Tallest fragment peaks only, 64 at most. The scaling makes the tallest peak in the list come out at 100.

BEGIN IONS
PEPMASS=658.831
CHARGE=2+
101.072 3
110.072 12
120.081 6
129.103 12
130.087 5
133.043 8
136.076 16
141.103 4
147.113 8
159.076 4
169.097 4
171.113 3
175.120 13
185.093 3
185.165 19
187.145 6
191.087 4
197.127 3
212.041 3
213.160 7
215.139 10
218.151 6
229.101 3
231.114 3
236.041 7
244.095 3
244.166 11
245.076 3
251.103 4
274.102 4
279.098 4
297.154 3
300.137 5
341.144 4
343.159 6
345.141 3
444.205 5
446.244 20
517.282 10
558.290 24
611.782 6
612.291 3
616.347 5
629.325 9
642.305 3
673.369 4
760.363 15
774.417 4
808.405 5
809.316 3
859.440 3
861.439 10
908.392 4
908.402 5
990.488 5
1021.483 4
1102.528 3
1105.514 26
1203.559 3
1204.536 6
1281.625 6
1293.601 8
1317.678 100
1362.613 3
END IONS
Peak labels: y1 +K 147.113, y2 +A 218.151, y6 558.290, y7 +A 629.325, y8 +M 760.363, y9 +V 859.440, y12 +GN[Deamidated]A 1102.528, y13 +T 1203.559, b2 +LT 215.139, y1-H2O 129.103, y1-NH3 130.087, y5-NH3 444.205, y7-NH3 612.291, b2-H2O 197.127, a2 187.145, a3 244.166, internal GN[Deamidated]A 244.095, internal TGN[Deamidated] 274.102, internal MAP 300.137, internal APGD 341.144, internal GN[Deamidated]AV 343.159, internal TGN[Deamidated]A 345.141
What it could be:
1) LTGN[Deamidated]AVMAPGDAAK [highly likely, 95%]
Modifications: deamidation on N4 | Formula: C55H93N15O20S | Calculated mass: 1315.6442 Da | Explained intensity: 29% | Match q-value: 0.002 | Source protein: Large ribosomal subunit protein bL35 (rpmI, A0ABY3ZF87) | Position in protein: 44-57 | Protein's organism: Streptomyces rimosus | Neutral mass: 1315.647 Da | Residues the ladder does not order: G3-A5, P9-A12

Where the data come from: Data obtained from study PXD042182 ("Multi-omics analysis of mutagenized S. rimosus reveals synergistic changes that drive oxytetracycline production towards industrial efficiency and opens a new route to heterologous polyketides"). This sample is of Streptomyces rimosus subsp. rimosus origin. The sample: material: cells. The digesting enzyme was trypsin. Instrument | Q Exactive HF. Note that fragments of known charge are reported as if singly charged.